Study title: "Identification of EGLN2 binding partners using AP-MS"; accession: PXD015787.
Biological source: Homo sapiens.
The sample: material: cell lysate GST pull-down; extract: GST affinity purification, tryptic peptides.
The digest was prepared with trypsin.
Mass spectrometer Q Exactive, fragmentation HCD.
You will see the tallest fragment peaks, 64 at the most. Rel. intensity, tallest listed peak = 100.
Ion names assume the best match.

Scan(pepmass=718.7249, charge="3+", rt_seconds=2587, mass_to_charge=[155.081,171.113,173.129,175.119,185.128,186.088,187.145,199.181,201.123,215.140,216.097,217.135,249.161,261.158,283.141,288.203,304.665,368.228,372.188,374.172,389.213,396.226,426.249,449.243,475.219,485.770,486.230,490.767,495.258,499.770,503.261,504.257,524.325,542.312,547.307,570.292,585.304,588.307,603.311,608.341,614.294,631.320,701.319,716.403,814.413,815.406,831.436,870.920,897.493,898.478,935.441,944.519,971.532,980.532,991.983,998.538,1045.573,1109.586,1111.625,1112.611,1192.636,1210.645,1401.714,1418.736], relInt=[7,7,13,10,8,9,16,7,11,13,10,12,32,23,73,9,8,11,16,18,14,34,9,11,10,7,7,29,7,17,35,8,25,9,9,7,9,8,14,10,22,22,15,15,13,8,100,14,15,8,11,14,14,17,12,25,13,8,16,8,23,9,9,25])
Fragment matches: 261.158 y3 +GGK | 389.213 y4 +Q | 503.261 y5 +N | 631.320 y6 +Q | 831.436 y8 +LS | 944.519 y9 +L | 1045.573 y10 +T | 1418.736 y13 +PFE | 971.532 y18++ | 495.258 b5 | 608.341 b6 +L | 1109.586 b10 | 1210.645 b11 +T | 372.188 y4-NH3 | 486.230 y5-NH3 | 614.294 y6-NH3 | 701.319 y7-NH3 | 814.413 y8-NH3 | 1401.714 y13-NH3 | 1192.636 b11-H2O | 185.128 a2 | 283.141 int PGQ | 374.172 int PFE | 396.226 int LPGQ | 475.219 int PFET | 524.325 int PGQLK | 588.307 int PFETL
Peptide matches: {"(+27.99)-ALPGQLKPFETLLSQNQGGK": "85%", "anything else": "15%"}
Modifications: formylation on the N-terminus; Precursor mass error: +2.2 ppm; Explained intensity: 56%; Bonds covered: 11 of 19; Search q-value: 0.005; Precursor neutral mass: 2153.153 Da; Order not fixed by the main ion series: A1-L2, P3-Q5, P8-E10, L13-S14, G18-K20